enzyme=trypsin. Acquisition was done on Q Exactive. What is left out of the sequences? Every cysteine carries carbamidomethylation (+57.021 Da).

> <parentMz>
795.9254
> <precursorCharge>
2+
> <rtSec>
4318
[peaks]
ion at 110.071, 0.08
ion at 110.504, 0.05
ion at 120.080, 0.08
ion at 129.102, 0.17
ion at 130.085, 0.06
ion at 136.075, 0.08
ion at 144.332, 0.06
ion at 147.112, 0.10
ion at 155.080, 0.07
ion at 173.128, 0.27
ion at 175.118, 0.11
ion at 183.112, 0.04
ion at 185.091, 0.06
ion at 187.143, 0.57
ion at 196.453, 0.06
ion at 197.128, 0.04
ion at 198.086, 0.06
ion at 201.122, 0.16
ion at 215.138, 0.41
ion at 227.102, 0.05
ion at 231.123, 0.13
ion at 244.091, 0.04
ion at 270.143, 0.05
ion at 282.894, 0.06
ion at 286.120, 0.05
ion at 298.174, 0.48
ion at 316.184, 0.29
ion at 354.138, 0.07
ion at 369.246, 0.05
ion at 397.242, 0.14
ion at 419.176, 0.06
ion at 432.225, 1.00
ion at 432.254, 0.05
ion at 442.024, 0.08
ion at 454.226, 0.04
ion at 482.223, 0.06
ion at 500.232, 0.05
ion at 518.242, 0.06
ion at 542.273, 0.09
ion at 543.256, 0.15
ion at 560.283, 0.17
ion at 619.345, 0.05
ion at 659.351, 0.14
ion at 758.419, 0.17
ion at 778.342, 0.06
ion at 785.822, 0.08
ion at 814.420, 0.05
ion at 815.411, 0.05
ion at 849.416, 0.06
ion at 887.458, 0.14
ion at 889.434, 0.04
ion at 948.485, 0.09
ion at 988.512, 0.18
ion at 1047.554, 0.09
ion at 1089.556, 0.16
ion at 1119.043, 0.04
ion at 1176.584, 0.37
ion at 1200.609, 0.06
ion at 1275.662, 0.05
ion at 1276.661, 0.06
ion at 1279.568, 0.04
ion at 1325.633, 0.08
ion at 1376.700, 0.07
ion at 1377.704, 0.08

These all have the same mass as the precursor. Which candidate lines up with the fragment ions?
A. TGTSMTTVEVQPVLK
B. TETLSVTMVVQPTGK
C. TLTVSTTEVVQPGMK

Answer: C

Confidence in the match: 99%
Fragment matches: y_1+ 147.112; y_4+ 432.225; y_5+ 560.283; y_6+ 659.351; y_7+ 758.419; y_8+ 887.458; y_9+ 988.512; y_10+ 1089.556; y_11+ 1176.584; y_12+ 1275.662; y_13+ 1376.700; b_2+ 215.138; b_3+ 316.184; y_1-H2O+ 129.102; y_1-NH3+ 130.085; y_5-NH3+ 543.256; b_2-H2O+ 197.128; b_3-H2O+ 298.174; b_4-H2O+ 397.242; b_8-H2O+ 815.411; a_2+ 187.143; int PG 155.080; int TV-CO 173.128; int TV-H2O 183.112; int TV 201.122; int PGM 286.120; int STTE 419.176; y_12+ M+1 1276.661; y_13+ M+1 1377.704